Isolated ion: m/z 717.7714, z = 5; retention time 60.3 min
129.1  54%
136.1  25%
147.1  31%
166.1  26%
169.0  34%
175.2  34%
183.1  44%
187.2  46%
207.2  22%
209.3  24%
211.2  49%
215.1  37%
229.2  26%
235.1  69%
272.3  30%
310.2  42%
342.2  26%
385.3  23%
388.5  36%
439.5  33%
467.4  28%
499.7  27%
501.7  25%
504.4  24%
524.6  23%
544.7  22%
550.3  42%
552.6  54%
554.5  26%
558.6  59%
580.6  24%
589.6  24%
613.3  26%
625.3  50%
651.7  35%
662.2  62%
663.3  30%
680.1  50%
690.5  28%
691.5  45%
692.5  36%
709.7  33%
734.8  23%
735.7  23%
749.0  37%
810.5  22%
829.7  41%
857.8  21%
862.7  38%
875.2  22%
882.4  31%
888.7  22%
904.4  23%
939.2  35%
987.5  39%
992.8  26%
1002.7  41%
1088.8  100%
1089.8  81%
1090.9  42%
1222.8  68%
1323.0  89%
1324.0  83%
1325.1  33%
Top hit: QC(+57.02)LVAHPVNPPYHVPLVELVPHPETAPATMDR
Chance of being right: 90%
Modified residues: carbamidomethylation on C2; Precursor mass error: +3.8 ppm; Explained intensity: 31%; Precursor neutral mass: 3583.821 Da
Annotation: {"175.2": "y1", "690.5": "y6", "862.7": "y8", "1088.8": "y10", "1323.0": "y12", "662.2": "y12 2+", "882.4": "y16 2+", "987.5": "y18 2+", "709.7": "b6", "504.4": "y4-H2O", "385.3": "b3-NH3", "554.5": "b5-H2O", "501.7": "b4 or b9-H2O 2+", "136.1": "imm Y", "1089.8": "y10 13C", "1324.0": "y12 13C"}

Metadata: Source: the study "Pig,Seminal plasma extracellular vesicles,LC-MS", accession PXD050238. Derived from Sus scrofa domesticus. Proteomics of seminal plasma extracellular vesicles from boars with extremely high or low sperm motility, to find protein biomarkers related to sperm motility. Twelve boars were studied, six per motility group. Experimental condition: strain: Yorkshire; material: seminal plasma extracellular vesicles; extract: ultracentrifugation-isolated vesicles, urea lysis, FASP trypsin digest. The peptides come from proteins digested with trypsin. Mass spectrometer: Orbitrap Fusion. Fragmentation method: HCD. Expect fragment mass errors of up to 0.5 m/z.